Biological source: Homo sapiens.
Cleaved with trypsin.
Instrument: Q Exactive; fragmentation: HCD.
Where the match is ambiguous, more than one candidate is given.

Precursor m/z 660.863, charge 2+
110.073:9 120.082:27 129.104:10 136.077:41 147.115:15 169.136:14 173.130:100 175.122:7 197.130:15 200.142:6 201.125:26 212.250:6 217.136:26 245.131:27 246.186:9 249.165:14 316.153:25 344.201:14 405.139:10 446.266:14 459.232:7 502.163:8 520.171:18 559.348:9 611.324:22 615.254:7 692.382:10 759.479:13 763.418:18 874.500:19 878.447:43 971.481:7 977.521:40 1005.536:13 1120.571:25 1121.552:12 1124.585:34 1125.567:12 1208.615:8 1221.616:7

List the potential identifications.
VPFVDAFQLER
Estimated probability: 0.99

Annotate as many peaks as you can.
y7+ = 878.447, y8+ = 977.521, y9+ = 1124.585, imm(F) = 120.082, y10++ = 611.324, y6+ = 763.418, b2+ = 197.130, b3+ = 344.201, a2+ = 169.136, y5+ = 692.382, y1+ = 175.122, int(PFVD) = 459.232

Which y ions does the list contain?
y1, y5, y6, y7, y8, y9 and y10.

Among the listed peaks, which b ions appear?
b2 and b3.

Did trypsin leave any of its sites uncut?
None were missed.

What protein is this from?
Eukaryotic translation initiation factor 3 subunit A (EIF3A, Q14152), residues 459 to 469.